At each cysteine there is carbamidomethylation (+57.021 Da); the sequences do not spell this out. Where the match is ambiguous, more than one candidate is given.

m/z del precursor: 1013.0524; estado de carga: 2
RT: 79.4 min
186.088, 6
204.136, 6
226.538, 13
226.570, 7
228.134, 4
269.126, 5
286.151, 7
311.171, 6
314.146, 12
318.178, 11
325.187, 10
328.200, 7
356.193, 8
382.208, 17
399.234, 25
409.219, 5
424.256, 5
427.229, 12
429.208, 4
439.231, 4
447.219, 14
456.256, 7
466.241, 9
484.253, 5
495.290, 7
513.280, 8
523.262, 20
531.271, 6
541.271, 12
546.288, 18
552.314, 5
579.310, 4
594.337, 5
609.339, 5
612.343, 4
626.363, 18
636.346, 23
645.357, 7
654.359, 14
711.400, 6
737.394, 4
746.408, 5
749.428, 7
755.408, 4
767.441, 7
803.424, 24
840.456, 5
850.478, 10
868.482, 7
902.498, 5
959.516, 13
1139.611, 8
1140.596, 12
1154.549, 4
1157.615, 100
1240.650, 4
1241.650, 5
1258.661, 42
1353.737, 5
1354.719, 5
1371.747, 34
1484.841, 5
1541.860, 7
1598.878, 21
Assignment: AGGAGLGGILTPTGVGTVVENGK, 99%
Mods: none | Precursor mass error: +0.0 ppm | Matched intensity: 81% | Bond coverage: 17 of 22 | From protein: 3-oxoacid CoA-transferase, A subunit (Ferpe_0536, H9UAY1) | Protein positions: 107-129 | Precursor neutral mass: 2024.090 Da | Order not fixed by the main ion series: A1-G3, A4-G5, P12-T13, G22-K23
What each peak is: y2 at 204.136; y3 at 318.178; y4 at 447.219; y5 at 546.288; y6 at 645.357; y7 at 746.408; y8 at 803.424; y9 at 902.498; y10 at 959.516; y12 at 1157.615; y12 2+ at 579.310; y13 at 1258.661; y14 at 1371.747; y15 at 1484.841; y16 at 1541.860; y17 at 1598.878; b3 at 186.088; b5 at 314.146; b6 at 427.229; b7 at 484.253; b8 at 541.271; b9 at 654.359; b10 at 767.441; b11 at 868.482; y4-H2O at 429.208; y12-H2O at 1139.611; y12-NH3 at 1140.596; y13-H2O at 1240.650; y13-NH3 at 1241.650; y14-H2O at 1353.737; y14-NH3 at 1354.719; b6-H2O at 409.219; b7-H2O at 466.241; b8-H2O at 523.262; b9-H2O at 636.346; b10-H2O at 749.428; b11-H2O at 850.478; a5 at 286.151; a6 at 399.234; a7 at 456.256; a8 at 513.280; a9 at 626.363; GLG internal at 228.134

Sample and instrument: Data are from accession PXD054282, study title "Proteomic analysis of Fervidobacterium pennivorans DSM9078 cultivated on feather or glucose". Sample origin: Fervidobacterium pennivorans DSM 9078. Sample conditions: strain: DSM 9078; genome: CP003260. Digestion protease: trypsin. Acquisition instrument: Orbitrap Exploris 480.